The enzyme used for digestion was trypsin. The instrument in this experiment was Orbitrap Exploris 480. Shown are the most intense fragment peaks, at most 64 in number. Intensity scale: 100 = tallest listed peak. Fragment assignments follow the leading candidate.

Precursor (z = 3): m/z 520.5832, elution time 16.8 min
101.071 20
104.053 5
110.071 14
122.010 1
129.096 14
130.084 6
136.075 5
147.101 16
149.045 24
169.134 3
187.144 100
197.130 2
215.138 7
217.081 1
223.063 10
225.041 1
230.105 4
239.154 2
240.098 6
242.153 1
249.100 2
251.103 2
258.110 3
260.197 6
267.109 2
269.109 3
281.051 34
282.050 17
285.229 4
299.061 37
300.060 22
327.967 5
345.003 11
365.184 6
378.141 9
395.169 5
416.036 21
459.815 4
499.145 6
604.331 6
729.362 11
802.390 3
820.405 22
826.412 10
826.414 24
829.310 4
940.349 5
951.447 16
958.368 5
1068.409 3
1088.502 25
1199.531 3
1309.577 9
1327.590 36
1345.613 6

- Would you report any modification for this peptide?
  No modifications to list.

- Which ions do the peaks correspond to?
  101.071 imm(Q)
104.053 imm(M)
110.071 imm(H)
130.084 y1-NH3
187.144 a2
197.130 b2-H2O
215.138 b2
217.081 int(SE)
240.098 int(QE-H2O)
249.100 int(EH-H2O)
258.110 int(QE)
260.197 y2
267.109 int(EH)
269.109 int(HM)
395.169 int(QEH)
604.331 y5
802.390 y7-H2O
820.405 y7
951.447 y8
1088.502 y9
1199.531 y10-H2O
1327.590 y11-H2O
1345.613 y11

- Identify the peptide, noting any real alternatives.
  TIQEHMSESEQLK, very high, 99%

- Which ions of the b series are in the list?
  b2.

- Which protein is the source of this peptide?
  COP1-interactive protein 1 (CIP1, F4JZY1), residues 728 to 740; the same sequence is also encoded elsewhere (other genes: 4).

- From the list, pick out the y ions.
  y2, y5, y7, y8, y9 and y11.